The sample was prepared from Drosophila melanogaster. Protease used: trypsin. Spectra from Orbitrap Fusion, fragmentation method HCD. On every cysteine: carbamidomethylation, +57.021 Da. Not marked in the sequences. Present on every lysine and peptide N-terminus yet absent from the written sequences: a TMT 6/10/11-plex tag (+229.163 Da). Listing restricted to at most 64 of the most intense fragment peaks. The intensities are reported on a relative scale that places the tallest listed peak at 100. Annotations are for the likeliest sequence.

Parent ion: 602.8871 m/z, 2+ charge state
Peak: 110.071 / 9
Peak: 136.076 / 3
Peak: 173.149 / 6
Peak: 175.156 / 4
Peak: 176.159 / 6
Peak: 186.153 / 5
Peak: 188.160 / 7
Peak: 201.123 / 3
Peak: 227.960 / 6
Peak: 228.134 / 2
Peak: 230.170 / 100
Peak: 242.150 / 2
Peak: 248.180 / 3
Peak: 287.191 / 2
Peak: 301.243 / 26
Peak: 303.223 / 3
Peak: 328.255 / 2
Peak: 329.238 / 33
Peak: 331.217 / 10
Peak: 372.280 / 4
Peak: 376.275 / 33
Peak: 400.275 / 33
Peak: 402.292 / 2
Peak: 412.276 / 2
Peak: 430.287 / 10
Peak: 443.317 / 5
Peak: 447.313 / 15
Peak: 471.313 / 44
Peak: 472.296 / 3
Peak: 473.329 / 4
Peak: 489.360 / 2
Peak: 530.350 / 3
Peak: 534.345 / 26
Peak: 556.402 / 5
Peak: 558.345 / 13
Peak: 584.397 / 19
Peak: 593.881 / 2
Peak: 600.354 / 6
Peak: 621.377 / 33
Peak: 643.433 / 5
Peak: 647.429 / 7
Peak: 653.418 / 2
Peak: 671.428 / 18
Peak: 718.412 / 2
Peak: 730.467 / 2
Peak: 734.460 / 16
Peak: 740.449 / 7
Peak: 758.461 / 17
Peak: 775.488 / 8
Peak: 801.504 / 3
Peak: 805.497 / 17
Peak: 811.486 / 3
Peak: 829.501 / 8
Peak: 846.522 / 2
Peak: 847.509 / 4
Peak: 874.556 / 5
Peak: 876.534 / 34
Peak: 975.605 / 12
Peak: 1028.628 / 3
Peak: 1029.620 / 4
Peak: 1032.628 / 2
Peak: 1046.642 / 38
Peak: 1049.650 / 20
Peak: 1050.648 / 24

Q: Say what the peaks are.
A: 376.275 y1 +K; 447.313 y2 +A; 534.345 y3 +S; 621.377 y4 +S; 734.460 y5 +I; 805.497 y6 +A; 876.534 y7 +A; 329.238 b1 +V; 400.275 b2 +A; 471.313 b3 +A; 584.397 b4 +I; 671.428 b5 +S; 758.461 b6 +S; 829.501 b7 +A; 430.287 y2-NH3; 653.418 b5-H2O; 740.449 b6-H2O; 811.486 b7-H2O; 301.243 a1; 372.280 a2; 443.317 a3; 556.402 a4; 643.433 a5; 730.467 a6; 801.504 a7; 593.881 parent-H2O^2; 201.123 int IS; 230.170 whole tag

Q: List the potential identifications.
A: VAAISSAK, probability 99%

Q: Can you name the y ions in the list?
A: y1, y2, y3, y4, y5, y6 and y7.

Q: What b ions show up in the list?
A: b1, b2, b3, b4, b5, b6 and b7.